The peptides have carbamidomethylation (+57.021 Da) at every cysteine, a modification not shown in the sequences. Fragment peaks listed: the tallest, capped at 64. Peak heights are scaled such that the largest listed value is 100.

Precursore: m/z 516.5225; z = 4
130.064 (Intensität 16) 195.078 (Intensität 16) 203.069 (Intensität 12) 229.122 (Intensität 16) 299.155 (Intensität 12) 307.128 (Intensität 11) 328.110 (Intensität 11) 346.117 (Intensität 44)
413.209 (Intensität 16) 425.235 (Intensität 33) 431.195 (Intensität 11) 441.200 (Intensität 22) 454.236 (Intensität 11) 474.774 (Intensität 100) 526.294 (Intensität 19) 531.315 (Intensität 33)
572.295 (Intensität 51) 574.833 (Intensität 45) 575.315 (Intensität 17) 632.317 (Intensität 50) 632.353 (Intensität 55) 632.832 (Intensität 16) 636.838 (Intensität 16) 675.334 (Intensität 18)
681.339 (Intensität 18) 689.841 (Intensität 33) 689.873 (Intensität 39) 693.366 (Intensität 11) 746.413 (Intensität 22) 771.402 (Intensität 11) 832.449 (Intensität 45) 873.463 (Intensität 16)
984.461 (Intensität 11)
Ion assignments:
- 425.235: y7^2
- 474.774: y8^2
- 531.315: y9^2
- 574.833: y10^2
- 632.353: y11^2
- 746.413: y13^2
- 572.295: b5
- 632.317: y5-NH3
- 832.449: y7-NH3
- 681.339: y12-NH3^2
- 328.110: b3-H2O
- 441.200: b4-H2O
- 984.461: b9-H2O
- 203.069: internal DS
Proposed peptide: ETDLLLDDSLVSIFGNRR (confidence 0.90)
Modified residues: none; Elemental formula: C89H147N25O31; Share of listed intensity explained: 59%; Bonds covered: 6 of 17; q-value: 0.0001; From protein: Peroxiredoxin-5, mitochondrial (PRDX5, P30044); Location: 160-177; Species: Homo sapiens; Measured neutral mass: 2062.061 Da; Order not shown by the fragments: E1-L5, L6-D7, S12-R18

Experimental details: Sample organism: Homo sapiens. Tryptic digest of 4 µg cell lysate injected directly onto a 2 m, 100 µm i.d. monolithic silica C18 capillary column; 8 h gradient at 500 nL/min; TripleTOF 5600; triplicate measurements. Sample conditions: strain: induced pluripotent stem cell line 606A1, passage 46; material: cell lysate. Proteins were cut into peptides with trypsin. The instrument was TripleTOF 5600.